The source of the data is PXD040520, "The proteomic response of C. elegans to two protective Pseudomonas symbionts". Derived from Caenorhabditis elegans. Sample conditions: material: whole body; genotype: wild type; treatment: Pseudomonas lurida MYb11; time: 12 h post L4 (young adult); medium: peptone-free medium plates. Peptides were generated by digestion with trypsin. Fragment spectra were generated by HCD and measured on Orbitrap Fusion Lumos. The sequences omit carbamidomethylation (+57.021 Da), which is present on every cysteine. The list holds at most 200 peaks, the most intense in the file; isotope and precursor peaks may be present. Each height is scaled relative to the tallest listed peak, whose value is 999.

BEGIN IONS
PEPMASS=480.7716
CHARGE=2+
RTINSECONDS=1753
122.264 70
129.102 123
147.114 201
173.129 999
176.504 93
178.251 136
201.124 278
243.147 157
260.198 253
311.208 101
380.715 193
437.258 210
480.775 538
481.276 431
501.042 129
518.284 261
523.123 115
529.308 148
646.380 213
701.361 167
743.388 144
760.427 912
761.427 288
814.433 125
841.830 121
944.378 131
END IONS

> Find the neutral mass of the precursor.
Computed: 959.529 Da. Method: (m/z − 1.00728) × 2.

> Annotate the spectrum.
147.114 [y1 +K], 260.198 [y2 +L], 518.284 [y4 +EE], 646.380 [y5 +K], 760.427 [y6 +N], 380.715 [y6(2+)], 437.258 [y7(2+) +I], 201.124 [b2 +SI], 814.433 [b7], 129.102 [y1-H2O], 173.129 [a2], 480.775 [precursor(2+)], 243.147 [int(NK)], 481.276 [precursor(2+) isotope], 761.427 [y6 isotope]

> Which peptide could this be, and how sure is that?
SINKEELK
Assignment confidence: near certain